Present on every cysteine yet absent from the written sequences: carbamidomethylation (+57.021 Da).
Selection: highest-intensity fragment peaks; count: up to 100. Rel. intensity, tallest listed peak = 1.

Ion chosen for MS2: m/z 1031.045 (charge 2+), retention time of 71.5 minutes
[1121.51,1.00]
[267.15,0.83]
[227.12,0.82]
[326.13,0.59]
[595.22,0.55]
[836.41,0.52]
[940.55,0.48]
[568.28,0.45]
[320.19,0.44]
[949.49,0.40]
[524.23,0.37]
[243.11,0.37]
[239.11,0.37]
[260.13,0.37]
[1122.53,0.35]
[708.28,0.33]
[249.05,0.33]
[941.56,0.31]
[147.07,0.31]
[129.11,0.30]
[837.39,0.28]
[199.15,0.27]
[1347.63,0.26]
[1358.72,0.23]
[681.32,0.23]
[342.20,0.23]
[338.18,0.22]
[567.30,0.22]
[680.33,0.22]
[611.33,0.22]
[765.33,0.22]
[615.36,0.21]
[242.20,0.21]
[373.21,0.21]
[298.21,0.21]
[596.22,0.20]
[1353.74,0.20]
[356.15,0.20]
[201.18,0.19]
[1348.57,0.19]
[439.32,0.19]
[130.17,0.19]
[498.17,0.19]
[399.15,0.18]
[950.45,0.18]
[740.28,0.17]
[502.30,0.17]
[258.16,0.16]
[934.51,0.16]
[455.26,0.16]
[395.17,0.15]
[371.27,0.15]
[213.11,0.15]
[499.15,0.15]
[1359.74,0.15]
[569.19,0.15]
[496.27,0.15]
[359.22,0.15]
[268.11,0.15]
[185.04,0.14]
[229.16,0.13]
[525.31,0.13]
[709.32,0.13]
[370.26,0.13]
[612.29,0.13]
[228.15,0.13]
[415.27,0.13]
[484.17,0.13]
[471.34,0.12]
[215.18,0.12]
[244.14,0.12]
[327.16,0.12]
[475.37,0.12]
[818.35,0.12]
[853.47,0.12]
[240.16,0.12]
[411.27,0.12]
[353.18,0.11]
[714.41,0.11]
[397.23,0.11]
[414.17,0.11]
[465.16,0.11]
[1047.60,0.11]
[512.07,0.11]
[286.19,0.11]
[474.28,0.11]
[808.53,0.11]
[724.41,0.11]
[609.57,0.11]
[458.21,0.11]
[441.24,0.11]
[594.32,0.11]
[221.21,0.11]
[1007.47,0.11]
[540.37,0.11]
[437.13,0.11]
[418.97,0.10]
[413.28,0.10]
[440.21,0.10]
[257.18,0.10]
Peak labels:
129.11 → y(1)-H2O
147.07 → y(1)
239.11 → a(2)
242.20 → y(2)-H2O
249.05 → b(2)-H2O
260.13 → y(2)
267.15 → b(2)
320.19 → b(3)-H2O
338.18 → b(3)
373.21 → y(3)
395.17 → b(4)
496.27 → a(5)
502.30 → y(4)
524.23 → b(5)
525.31 → b(5) M+1
567.30 → a(6)
595.22 → b(6)
596.22 → b(6) M+1
615.36 → y(5)
680.33 → a(7)
708.28 → b(7)
709.32 → b(7) M+1
714.41 → y(6)
765.33 → b(8)
818.35 → b(9)-H2O
836.41 → b(9)
837.39 → b(9) M+1
940.55 → y(8)
941.56 → y(8) M+1
949.49 → b(10)
950.45 → b(10) M+1
1121.51 → b(12)
1122.53 → b(12) M+1
1347.63 → b(14)
1348.57 → b(14) M+1
1353.74 → y(13)
Suggested sequence: HEAGEALGAIGDPEVLEILK
Probability: 99%
PTMs: none
Elemental formula: C91H149N23O31
Cleavages seen: 16 of 19
Source protein: Deoxyhypusine hydroxylase (DOHH, Q9BU89)
Location: 89-108
Organism: Homo sapiens
Order taken from the database: H1-E2, G11-D12, P13-E14

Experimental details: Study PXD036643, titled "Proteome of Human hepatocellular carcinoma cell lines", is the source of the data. Source organism: Homo sapiens. Sample conditions: run type: fraction series; strain: HCCLM3; material: cultured cells; health: hepatocellular carcinoma; medium: DMEM with 10% fetal bovine serum; extract: whole-cell lysate tryptic peptides, high-pH reversed-phase fractionated; fraction: 3. The protein sample was treated with trypsin for digestion. Spectra were recorded on Q Exactive HF using HCD fragmentation. Fragment masses are of low resolution, good to about 0.5 m/z.